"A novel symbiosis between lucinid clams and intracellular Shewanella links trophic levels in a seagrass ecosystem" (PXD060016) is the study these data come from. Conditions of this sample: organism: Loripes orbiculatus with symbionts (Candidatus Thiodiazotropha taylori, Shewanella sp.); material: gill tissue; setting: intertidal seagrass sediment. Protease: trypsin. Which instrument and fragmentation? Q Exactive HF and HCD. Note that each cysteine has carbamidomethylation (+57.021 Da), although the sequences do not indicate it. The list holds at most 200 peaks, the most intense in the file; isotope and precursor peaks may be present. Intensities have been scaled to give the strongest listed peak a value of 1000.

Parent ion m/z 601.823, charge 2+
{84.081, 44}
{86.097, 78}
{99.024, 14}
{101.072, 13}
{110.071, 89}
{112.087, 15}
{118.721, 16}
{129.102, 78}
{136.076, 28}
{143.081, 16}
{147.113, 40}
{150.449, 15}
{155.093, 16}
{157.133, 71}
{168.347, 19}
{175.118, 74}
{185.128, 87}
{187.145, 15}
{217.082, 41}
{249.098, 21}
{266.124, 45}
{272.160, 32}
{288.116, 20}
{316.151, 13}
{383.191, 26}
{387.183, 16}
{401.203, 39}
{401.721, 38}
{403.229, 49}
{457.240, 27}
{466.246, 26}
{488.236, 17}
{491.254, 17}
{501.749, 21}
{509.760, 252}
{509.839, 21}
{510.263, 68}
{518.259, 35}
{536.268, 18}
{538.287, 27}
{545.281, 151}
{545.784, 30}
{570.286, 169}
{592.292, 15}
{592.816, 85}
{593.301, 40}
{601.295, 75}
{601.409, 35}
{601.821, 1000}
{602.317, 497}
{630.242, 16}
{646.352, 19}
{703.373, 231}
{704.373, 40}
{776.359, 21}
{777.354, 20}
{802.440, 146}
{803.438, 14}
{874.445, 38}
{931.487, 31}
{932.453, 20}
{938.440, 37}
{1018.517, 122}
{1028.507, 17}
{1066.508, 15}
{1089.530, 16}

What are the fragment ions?
84.08 immonium K-17 | 86.10 immonium L/I | 112.09 immonium R-17 | 157.13 a(2) | 175.12 y(1) | 185.13 b(2) | 217.08 internal SE | 272.16 b(3) | 288.12 internal ASE | 316.15 internal SEV | 383.19 b(4)-18 | 401.20 b(4) | 401.72 y(7)^2 | 403.23 y(3) | 457.24 y(8)-18^2 | 466.25 y(8)^2 | 509.76 y(9)^2 | 510.26 y(9)^2+i | 518.26 y(4) | 536.27 y(10)-18^2 | 545.28 y(10)^2 | 545.78 y(10)^2+i | 592.82 prec-18^2 | 593.30 prec-17^2 | 601.82 prec^2 | 646.35 y(5) | 703.37 y(6) | 704.37 y(6)+i | 802.44 y(7) | 803.44 y(7)+i | 931.49 y(8) | 1018.52 y(9)

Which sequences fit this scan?
1. LASEVGKDVER (prob. 99%)

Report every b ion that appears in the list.
b2, b3 and b4.

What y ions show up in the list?
y1, y3, y4, y5, y6, y7, y8, y9 and y10.

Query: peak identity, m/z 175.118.
m/z 175.118: y(1), the last residue (R), charge 1+.

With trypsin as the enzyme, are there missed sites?
1, located after K7.